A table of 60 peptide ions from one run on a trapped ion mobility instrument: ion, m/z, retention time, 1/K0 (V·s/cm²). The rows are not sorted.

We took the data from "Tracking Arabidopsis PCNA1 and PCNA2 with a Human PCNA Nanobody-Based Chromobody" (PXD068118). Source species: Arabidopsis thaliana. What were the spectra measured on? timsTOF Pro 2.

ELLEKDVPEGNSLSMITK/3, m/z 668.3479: 48.5 min, 1/K0 0.862
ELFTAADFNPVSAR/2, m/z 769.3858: 59.7 min, 1/K0 0.991
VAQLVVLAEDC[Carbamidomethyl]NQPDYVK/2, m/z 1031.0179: 53.9 min, 1/K0 1.187
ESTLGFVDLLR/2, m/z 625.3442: 71.3 min, 1/K0 0.938
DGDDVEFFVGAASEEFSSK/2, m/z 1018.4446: 70.7 min, 1/K0 1.177
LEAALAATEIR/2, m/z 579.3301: 38.0 min, 1/K0 0.884
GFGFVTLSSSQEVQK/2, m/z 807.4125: 52.6 min, 1/K0 1.067
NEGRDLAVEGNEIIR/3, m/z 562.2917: 31.8 min, 1/K0 0.804
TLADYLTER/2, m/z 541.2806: 40.7 min, 1/K0 0.872
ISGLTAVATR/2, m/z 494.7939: 26.5 min, 1/K0 0.840
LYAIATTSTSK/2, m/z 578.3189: 23.3 min, 1/K0 0.886
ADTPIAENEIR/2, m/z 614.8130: 23.0 min, 1/K0 0.894
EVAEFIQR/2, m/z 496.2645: 26.9 min, 1/K0 0.824
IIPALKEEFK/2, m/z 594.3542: 38.1 min, 1/K0 0.925
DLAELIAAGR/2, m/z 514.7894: 55.6 min, 1/K0 0.823
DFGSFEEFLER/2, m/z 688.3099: 71.1 min, 1/K0 0.955
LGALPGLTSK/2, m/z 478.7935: 38.6 min, 1/K0 0.801
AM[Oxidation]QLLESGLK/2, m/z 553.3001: 29.8 min, 1/K0 0.875
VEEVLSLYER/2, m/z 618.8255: 44.6 min, 1/K0 0.920
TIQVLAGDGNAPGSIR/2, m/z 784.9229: 38.6 min, 1/K0 1.038
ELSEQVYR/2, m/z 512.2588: 17.5 min, 1/K0 0.827
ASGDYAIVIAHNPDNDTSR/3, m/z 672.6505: 29.9 min, 1/K0 0.851
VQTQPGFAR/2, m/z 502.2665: 15.6 min, 1/K0 0.822
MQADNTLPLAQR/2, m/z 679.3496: 30.5 min, 1/K0 0.955
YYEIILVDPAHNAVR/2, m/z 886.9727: 55.8 min, 1/K0 1.162
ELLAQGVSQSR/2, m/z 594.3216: 21.6 min, 1/K0 0.897
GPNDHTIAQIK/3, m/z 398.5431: 15.7 min, 1/K0 0.765
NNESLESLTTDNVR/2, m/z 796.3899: 33.1 min, 1/K0 1.020
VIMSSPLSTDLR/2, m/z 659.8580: 48.1 min, 1/K0 0.953
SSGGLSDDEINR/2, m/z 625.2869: 15.9 min, 1/K0 0.891
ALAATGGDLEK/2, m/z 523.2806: 17.4 min, 1/K0 0.844
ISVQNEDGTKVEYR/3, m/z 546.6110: 16.9 min, 1/K0 0.821
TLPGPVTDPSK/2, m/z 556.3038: 22.1 min, 1/K0 0.852
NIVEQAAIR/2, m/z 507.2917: 24.3 min, 1/K0 0.809
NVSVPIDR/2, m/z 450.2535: 22.5 min, 1/K0 0.775
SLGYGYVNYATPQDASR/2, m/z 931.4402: 38.0 min, 1/K0 1.112
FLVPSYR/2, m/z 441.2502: 38.3 min, 1/K0 0.795
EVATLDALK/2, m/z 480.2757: 32.7 min, 1/K0 0.817
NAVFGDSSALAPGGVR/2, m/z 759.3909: 41.3 min, 1/K0 1.005
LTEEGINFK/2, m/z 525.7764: 29.8 min, 1/K0 0.852
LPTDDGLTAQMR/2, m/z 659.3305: 32.0 min, 1/K0 0.941
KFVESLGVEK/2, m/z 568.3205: 23.7 min, 1/K0 0.898
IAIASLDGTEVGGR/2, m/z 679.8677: 41.8 min, 1/K0 0.960
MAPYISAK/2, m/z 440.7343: 20.9 min, 1/K0 0.828
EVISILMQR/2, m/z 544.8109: 53.6 min, 1/K0 0.870
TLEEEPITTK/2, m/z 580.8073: 19.7 min, 1/K0 0.890
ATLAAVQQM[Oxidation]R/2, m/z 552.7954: 16.0 min, 1/K0 0.824
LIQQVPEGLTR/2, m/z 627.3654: 33.5 min, 1/K0 0.913
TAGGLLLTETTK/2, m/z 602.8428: 37.2 min, 1/K0 0.912
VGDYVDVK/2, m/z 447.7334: 18.8 min, 1/K0 0.771
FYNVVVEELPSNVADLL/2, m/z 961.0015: 79.5 min, 1/K0 1.138
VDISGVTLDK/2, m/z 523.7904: 34.9 min, 1/K0 0.845
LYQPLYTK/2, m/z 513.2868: 27.5 min, 1/K0 0.848
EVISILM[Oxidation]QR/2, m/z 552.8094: 43.3 min, 1/K0 0.859
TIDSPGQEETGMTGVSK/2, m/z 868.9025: 20.5 min, 1/K0 1.065
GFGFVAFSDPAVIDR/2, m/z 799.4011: 70.8 min, 1/K0 1.048
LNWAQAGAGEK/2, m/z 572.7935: 23.1 min, 1/K0 0.874
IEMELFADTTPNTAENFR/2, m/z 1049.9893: 65.0 min, 1/K0 1.197
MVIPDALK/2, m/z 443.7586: 42.8 min, 1/K0 0.839
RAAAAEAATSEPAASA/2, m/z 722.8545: 13.2 min, 1/K0 0.953